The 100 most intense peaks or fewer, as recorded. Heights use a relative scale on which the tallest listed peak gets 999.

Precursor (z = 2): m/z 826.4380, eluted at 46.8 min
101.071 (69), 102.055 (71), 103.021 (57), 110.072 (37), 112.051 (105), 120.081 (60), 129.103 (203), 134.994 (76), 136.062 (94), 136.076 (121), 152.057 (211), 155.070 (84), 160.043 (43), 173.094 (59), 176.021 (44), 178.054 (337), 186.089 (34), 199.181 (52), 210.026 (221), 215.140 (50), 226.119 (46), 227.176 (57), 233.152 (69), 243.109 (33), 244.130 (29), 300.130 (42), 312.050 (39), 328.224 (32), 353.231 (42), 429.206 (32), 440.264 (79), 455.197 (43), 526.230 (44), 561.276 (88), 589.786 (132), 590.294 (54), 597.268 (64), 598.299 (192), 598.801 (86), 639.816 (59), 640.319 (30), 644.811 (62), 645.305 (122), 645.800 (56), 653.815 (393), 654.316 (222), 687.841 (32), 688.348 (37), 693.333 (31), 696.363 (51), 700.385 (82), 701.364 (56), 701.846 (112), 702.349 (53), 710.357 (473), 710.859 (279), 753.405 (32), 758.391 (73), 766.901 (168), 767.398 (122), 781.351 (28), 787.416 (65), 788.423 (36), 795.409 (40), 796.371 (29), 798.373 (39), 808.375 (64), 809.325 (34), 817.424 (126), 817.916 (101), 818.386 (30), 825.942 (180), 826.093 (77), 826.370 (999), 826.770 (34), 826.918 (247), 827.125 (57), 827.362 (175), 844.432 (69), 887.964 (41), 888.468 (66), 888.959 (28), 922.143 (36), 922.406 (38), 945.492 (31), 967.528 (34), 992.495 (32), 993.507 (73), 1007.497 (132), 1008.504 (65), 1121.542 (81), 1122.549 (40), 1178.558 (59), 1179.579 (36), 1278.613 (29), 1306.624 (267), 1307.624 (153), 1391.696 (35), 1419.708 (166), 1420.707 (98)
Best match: RPVSPYSGYNGQLLT
Chance of being right: 0.99
Lower-ranked matches: none
Modifications: none; Molecular formula: C74H114N20O23; Precursor mass error: +15.1 ppm; Share of listed intensity explained: 46%; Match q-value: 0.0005; From protein: G-protein coupled receptor family C group 5 member C (GPRC5C, Q9NQ84); Protein's organism: Homo sapiens
Peak annotations:
ion	m/z
immonium Q	101.071
y1-H2O	102.055
immonium Y	136.076
internal GQ	186.089
internal LL-CO	199.181
y2-H2O	215.140
internal LL	227.176
y2	233.152
internal NGQ	300.130
y3-H2O	328.224
b3	353.231
b4	440.264
b10++	561.276
b11++	589.786
b12-H2O++	644.811
b12-NH3++	645.305
b12-NH3++ isotope	645.800
b12++	653.815
b12++ isotope	654.316
b6	700.385
b13-NH3++	701.846
b13-NH3++ isotope	702.349
b13++	710.357
b13++ isotope	710.859
b14-NH3++	758.391
b14++	766.901
b14++ isotope	767.398
b7	787.416
b7 isotope	788.423
prec-H2O++	817.424
b8	844.432
b9	1007.497
b9 isotope	1008.504
b10	1121.542
b10 isotope	1122.549
b11	1178.558
b12	1306.624
b12 isotope	1307.624
b13	1419.708
b13 isotope	1420.707

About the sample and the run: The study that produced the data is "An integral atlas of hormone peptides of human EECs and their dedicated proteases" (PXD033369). Source species: Homo sapiens. Experimental condition: genotype: PCSK2 knockout. Protease for the digest: trypsin. Acquisition was done on Orbitrap Exploris 480.